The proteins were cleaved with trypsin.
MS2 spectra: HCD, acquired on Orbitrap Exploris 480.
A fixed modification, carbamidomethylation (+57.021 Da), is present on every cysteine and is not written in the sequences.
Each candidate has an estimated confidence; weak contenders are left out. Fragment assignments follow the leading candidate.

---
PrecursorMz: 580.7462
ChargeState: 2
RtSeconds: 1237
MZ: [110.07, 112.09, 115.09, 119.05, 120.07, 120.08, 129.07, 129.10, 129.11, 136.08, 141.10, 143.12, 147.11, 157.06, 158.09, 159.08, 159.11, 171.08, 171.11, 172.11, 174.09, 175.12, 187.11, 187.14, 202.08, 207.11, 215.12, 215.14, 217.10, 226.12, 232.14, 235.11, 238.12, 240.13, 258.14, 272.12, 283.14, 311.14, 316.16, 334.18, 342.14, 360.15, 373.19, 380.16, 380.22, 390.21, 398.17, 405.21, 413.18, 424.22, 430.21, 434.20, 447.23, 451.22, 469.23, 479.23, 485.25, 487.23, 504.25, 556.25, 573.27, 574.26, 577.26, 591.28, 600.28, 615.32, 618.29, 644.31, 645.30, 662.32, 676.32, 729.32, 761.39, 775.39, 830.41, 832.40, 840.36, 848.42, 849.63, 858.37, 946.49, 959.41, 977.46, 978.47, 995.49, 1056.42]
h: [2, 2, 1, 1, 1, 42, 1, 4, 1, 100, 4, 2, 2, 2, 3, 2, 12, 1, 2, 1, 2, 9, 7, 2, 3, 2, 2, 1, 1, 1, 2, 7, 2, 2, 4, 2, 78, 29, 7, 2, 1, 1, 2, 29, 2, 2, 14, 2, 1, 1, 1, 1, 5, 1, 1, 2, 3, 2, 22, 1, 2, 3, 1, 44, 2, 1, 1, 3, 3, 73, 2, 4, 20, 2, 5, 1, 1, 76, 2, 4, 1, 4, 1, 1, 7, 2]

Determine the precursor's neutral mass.
1159.478 Da, calculated as (m/z − 1.00728) × 2.

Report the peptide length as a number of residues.
9 residues.

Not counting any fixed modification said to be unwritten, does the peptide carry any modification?
None to report.

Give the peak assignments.
imm R-NH3 (112.09), imm F (120.08), imm R (129.11), imm Y (136.08), y1-NH3 (158.09), a2 (174.09), y1 (175.12), b2 (202.08), y3 (485.25), y4 (600.28), y5 (729.32), y6-H2O (840.36), y6 (858.37), y7 (959.41)

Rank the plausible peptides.
NSTEEDFYR - firm, 99%
Likely interfering peptide: YFSVASGGGTGR, 2+, precursor 579.78. Ions: y2 (232.14), b2 (311.14), y4 (390.21), b3 (398.17), y5 (447.23), y6 (504.25), y7 (591.28), y8 (662.32), y9 (761.39), y10 (848.42), y11 (995.49)